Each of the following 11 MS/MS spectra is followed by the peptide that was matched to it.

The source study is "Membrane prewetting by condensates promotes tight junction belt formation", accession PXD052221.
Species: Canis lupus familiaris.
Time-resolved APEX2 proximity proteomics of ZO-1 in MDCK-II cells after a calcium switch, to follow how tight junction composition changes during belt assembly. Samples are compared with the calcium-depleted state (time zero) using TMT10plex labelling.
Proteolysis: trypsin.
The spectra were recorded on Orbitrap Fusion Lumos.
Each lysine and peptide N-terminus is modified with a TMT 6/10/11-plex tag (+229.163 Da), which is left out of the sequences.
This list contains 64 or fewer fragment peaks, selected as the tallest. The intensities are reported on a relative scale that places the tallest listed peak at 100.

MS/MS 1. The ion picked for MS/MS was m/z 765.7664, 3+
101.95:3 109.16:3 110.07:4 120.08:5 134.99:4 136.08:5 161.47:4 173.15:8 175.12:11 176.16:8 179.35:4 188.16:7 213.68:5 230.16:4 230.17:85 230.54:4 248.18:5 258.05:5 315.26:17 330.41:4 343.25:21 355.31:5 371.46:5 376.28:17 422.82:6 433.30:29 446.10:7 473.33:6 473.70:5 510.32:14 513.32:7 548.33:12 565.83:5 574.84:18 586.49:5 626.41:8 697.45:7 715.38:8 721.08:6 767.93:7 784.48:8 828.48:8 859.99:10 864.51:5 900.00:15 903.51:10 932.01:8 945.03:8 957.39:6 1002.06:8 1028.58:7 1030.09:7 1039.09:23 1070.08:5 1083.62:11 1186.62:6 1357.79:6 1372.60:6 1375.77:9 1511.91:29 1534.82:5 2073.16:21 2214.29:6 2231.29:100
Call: LM(+15.99)SLASALDENKDGK (confident, 99%)
Modifications: oxidation on M2 | Monoisotopic mass: 2294.2760 Da | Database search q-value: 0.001 | Taxon: Canis lupus | Precursor neutral mass: 2294.277 Da
Annotation: 230.17 = cleaved tag; 315.26 = a1+; 343.25 = b1+; 376.28 = y1+; 433.30 = y2+; 510.32 = y5++; 513.32 = b3-CH4SO+; 548.33 = y3+; 565.83 = y6-H2O++; 574.84 = y6++; 626.41 = b4-CH4SO+; 697.45 = b5-CH4SO+; 767.93 = y10++; 784.48 = b6-CH4SO+; 859.99 = y12++; 903.51 = y13++; 932.01 = b13++; 1083.62 = b9-CH4SO+

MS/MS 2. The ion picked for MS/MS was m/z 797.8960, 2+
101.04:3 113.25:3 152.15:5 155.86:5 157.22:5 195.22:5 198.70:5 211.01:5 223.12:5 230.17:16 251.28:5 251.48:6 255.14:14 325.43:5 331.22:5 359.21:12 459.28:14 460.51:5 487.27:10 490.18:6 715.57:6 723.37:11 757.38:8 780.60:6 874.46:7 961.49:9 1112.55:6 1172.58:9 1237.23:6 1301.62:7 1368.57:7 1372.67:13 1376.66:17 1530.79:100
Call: EQM(+15.99)SQAQQFPR (fairly confident, 90%)
Modifications: oxidation on M3 | Monoisotopic mass: 1593.7772 Da | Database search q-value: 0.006 | Precursor neutral mass: 1593.777 Da
Annotation: 230.17 = cleaved tag; 255.14 = y2-NH3+; 331.22 = a1+; 359.21 = b1+; 459.28 = a2+; 487.27 = b2+; 874.46 = y7+; 961.49 = y8+; 1112.55 = b8-CH4SO+; 1172.58 = y10-CH4SO+

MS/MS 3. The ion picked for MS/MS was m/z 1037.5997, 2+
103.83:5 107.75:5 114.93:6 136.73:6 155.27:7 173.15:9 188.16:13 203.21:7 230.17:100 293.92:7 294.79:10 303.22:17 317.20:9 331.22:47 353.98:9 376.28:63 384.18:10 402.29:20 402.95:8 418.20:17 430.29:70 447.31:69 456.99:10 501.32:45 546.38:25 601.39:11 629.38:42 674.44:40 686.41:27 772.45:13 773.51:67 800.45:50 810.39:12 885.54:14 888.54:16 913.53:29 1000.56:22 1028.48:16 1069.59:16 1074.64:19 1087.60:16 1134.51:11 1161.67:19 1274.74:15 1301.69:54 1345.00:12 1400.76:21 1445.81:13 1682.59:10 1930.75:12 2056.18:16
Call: TVAQGNLSSVDVQVAK (confident, 99%)
Modifications: only the fixed ones | Monoisotopic mass: 2073.1836 Da | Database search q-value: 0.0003 | Taxon: Canis lupus | Precursor neutral mass: 2073.185 Da
Annotation: 230.17 = cleaved tag; 303.22 = a1+; 331.22 = b1+; 376.28 = y1+; 402.29 = a2+; 430.29 = b2+; 447.31 = y2+; 501.32 = b3+; 546.38 = y3+; 601.39 = a4+; 629.38 = b4+; 674.44 = y4+; 686.41 = b5+; 772.45 = a6+; 773.51 = y5+; 800.45 = b6+; 885.54 = a7+; 888.54 = y6+; 913.53 = b7+; 1000.56 = b8+; 1069.59 = b9-H2O+; 1074.64 = y8+; 1087.60 = b9+; 1161.67 = y9+; 1274.74 = y10+; 1301.69 = b11+; 1400.76 = b12+; 1445.81 = y12+

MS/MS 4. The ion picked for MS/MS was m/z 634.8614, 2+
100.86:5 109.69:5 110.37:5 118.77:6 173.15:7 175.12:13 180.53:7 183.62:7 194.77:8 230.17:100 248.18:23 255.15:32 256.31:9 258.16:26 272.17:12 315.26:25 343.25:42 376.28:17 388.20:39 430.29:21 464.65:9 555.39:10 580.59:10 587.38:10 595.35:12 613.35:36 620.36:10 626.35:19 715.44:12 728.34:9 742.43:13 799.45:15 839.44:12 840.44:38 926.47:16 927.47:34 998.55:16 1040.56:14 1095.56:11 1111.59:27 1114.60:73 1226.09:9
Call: LSPSGAGPTPR (confident, 99%)
Modifications: only the fixed ones | Monoisotopic mass: 1267.7087 Da | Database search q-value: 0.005 | Precursor neutral mass: 1267.708 Da
Annotation: 175.12 = y1+; 230.17 = cleaved tag; 255.15 = y2-NH3+; 272.17 = y2+; 315.26 = a1+; 343.25 = b1+; 430.29 = b2+; 626.35 = prec-NH3++; 742.43 = b6+; 799.45 = b7+; 839.44 = y9+; 926.47 = y10+

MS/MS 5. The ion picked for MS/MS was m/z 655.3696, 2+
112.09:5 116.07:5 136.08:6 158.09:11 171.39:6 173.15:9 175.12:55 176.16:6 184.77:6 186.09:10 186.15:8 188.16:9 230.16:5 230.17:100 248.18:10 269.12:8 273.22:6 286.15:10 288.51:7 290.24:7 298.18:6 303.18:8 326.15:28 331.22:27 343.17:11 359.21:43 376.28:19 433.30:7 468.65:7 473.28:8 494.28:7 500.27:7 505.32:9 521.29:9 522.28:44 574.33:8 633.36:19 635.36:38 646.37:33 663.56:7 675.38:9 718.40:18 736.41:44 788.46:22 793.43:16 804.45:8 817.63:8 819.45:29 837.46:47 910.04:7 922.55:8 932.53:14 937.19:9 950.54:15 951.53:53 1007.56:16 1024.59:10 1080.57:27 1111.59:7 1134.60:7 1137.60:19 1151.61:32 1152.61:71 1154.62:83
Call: EYLTTLGQR (confident, 99%)
Modifications: only the fixed ones | Monoisotopic mass: 1308.7241 Da | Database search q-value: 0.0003 | Taxon: Canis lupus | Precursor neutral mass: 1308.725 Da
Annotation: 112.09 = Imm-R-NH3; 136.08 = Imm-Y; 158.09 = y1-NH3+; 175.12 = y1+; 186.09 = internal GQ; 230.17 = cleaved tag; 286.15 = y2-NH3+; 303.18 = y2+; 331.22 = a1+; 343.17 = y3-NH3+; 359.21 = b1+; 473.28 = y4+; 494.28 = a2+; 522.28 = b2+; 574.33 = y5+; 635.36 = b3+; 646.37 = prec-H2O++; 675.38 = y6+; 718.40 = b4-H2O+; 736.41 = b4+; 788.46 = y7+; 819.45 = b5-H2O+; 837.46 = b5+; 932.53 = b6-H2O+; 950.54 = b6+; 951.53 = y8+; 1007.56 = b7+

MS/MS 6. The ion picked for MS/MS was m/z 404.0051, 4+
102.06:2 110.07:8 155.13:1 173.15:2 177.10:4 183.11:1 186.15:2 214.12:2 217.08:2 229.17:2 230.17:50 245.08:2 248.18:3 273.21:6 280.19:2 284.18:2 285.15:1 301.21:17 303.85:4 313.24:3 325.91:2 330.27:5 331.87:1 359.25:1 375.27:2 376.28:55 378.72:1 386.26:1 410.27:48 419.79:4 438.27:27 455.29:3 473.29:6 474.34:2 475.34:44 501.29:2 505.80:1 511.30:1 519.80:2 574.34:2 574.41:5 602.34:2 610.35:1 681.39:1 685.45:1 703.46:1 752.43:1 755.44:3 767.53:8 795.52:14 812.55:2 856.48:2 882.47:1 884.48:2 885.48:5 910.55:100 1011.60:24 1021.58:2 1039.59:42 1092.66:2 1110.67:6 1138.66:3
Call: AHKDEVVK (confident, 99%)
Modifications: only the fixed ones | Monoisotopic mass: 1611.9917 Da | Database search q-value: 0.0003 | Taxon: Canis lupus | Precursor neutral mass: 1611.991 Da
Annotation: 102.06 = Imm-E; 110.07 = Imm-H; 217.08 = internal DE-CO; 230.17 = cleaved tag; 245.08 = internal DE; 273.21 = a1+; 301.21 = b1+; 359.25 = y1-NH3+; 376.28 = y1+; 410.27 = a2+; 438.27 = b2+; 473.29 = internal KD; 475.34 = y2+; 511.30 = b5-H2O++; 574.41 = y3+; 602.34 = internal KDE; 610.35 = internal HKD; 685.45 = y4-H2O+; 703.46 = y4+; 767.53 = a3+; 795.52 = b3+; 910.55 = b4+; 1011.60 = a5+; 1021.58 = b5-H2O+; 1039.59 = b5+; 1110.67 = a6+; 1138.66 = b6+

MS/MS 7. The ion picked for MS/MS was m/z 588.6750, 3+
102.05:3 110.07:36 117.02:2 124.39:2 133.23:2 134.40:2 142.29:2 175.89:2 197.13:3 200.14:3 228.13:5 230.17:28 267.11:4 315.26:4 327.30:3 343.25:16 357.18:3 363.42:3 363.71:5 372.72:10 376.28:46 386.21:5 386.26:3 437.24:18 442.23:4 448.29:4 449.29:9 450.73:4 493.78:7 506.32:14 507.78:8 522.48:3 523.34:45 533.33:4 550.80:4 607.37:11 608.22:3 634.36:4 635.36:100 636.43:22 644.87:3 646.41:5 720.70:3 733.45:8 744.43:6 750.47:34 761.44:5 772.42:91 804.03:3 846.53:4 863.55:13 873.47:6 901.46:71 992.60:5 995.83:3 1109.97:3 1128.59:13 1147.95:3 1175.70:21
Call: LYEHEINLFK (confident, 99%)
Modifications: only the fixed ones | Monoisotopic mass: 1763.0024 Da | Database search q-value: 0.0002 | Taxon: Canis lupus | Precursor neutral mass: 1763.003 Da
Annotation: 102.05 = Imm-E; 110.07 = Imm-H; 200.14 = internal IN-CO; 228.13 = internal IN; 230.17 = cleaved tag; 267.11 = internal EH; 315.26 = a1+; 343.25 = b1+; 357.18 = internal EIN; 376.28 = y1+; 442.23 = b5-H2O++; 506.32 = b2+; 507.78 = b6++; 523.34 = y2+; 607.37 = a3+; 635.36 = b3+; 636.43 = y3+; 733.45 = y4-NH3+; 744.43 = a4+; 750.47 = y4+; 772.42 = b4+; 846.53 = y5-NH3+; 863.55 = y5+; 873.47 = a5+; 901.46 = b5+; 992.60 = y6+; 1128.59 = b7+

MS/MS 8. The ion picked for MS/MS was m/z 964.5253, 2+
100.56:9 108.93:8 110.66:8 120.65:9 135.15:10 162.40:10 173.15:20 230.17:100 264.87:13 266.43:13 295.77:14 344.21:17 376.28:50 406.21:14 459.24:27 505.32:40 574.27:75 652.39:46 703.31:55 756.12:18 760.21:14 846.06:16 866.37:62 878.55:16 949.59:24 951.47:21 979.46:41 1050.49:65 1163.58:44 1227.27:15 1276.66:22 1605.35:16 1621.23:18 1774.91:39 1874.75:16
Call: NDDEYLALIFEK (confident, 99%)
Modifications: only the fixed ones | Monoisotopic mass: 1927.0344 Da | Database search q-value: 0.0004 | Taxon: Canis lupus | Precursor neutral mass: 1927.036 Da
Annotation: 230.17 = cleaved tag; 344.21 = b1+; 376.28 = y1+; 459.24 = b2+; 505.32 = y2+; 574.27 = b3+; 652.39 = y3+; 703.31 = b4+; 866.37 = b5+; 878.55 = y5+; 949.59 = y6+; 951.47 = a6+; 979.46 = b6+; 1050.49 = b7+; 1163.58 = b8+; 1276.66 = b9+

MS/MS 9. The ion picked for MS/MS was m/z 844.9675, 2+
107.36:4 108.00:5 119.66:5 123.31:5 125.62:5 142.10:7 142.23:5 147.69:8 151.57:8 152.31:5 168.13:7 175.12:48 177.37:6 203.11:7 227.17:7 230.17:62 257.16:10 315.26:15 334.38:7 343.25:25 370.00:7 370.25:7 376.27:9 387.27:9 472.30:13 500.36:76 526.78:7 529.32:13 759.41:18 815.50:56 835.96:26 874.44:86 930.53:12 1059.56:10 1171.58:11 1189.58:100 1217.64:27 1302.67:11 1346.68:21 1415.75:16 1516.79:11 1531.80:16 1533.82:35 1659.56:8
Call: LEGTEDLSDILVR (confident, 99%)
Modifications: only the fixed ones | Monoisotopic mass: 1687.9195 Da | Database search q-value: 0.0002 | Taxon: Canis lupus | Precursor neutral mass: 1687.920 Da
Annotation: 175.12 = y1+; 227.17 = internal IL; 230.17 = cleaved tag; 257.16 = y2-NH3+; 315.26 = a1+; 343.25 = b1+; 370.25 = y3-NH3+; 387.27 = y3+; 472.30 = b2+; 500.36 = y4+; 529.32 = b3+; 759.41 = b5+; 815.50 = y7+; 835.96 = prec-H2O++; 874.44 = b6+; 930.53 = y8+; 1059.56 = y9+; 1171.58 = b9-H2O+; 1189.58 = b9+; 1217.64 = y11+; 1302.67 = b10+; 1346.68 = y12+; 1415.75 = b11+

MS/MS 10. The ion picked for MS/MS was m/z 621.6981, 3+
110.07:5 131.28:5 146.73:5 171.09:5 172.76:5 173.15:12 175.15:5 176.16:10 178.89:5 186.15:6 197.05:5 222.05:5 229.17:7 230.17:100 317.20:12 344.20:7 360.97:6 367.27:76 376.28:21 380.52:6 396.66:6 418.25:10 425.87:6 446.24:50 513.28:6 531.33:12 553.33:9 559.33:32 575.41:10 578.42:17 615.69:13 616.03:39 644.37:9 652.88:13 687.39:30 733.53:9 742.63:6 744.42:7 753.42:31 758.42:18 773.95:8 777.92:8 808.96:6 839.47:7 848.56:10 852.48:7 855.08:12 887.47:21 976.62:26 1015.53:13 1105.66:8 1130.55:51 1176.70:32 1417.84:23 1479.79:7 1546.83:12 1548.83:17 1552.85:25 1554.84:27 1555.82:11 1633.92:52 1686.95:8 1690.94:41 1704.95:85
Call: SEIQAEQDKK (confident, 99%)
Modifications: only the fixed ones | Monoisotopic mass: 1862.0718 Da | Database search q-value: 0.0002 | Taxon: Canis lupus | Precursor neutral mass: 1862.072 Da
Annotation: 230.17 = cleaved tag; 317.20 = b1+; 367.27 = y2++; 376.28 = y1+; 418.25 = a2+; 446.24 = b2+; 531.33 = a3+; 553.33 = y5++; 559.33 = b3+; 615.69 = prec-H2O+++; 616.03 = prec-NH3+++; 644.37 = y7-NH3++; 652.88 = y7++; 687.39 = b4+; 733.53 = y2+; 744.42 = b9++; 758.42 = b5+; 773.95 = y9++; 848.56 = y3+; 887.47 = b6+; 976.62 = y4+; 1015.53 = b7+; 1105.66 = y5+; 1130.55 = b8+; 1176.70 = y6+; 1417.84 = y8+

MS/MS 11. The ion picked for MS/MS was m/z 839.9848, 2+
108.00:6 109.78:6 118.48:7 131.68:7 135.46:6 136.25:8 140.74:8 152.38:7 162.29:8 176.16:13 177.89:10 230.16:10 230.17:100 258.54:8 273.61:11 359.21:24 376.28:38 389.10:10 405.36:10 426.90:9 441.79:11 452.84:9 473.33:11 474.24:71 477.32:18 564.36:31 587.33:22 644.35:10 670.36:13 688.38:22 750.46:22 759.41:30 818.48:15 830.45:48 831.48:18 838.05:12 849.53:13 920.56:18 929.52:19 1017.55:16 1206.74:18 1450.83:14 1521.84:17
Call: EDLTAAVSVSTK (confident, 99%)
Modifications: only the fixed ones | Monoisotopic mass: 1677.9555 Da | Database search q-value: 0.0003 | Precursor neutral mass: 1677.955 Da
Annotation: 230.17 = cleaved tag; 359.21 = b1+; 376.28 = y1+; 474.24 = b2+; 477.32 = y2+; 564.36 = y3+; 587.33 = b3+; 670.36 = b4-H2O+; 688.38 = b4+; 750.46 = y5+; 759.41 = b5+; 830.45 = b6+; 831.48 = prec-NH3++; 849.53 = y6+; 920.56 = y7+; 929.52 = b7+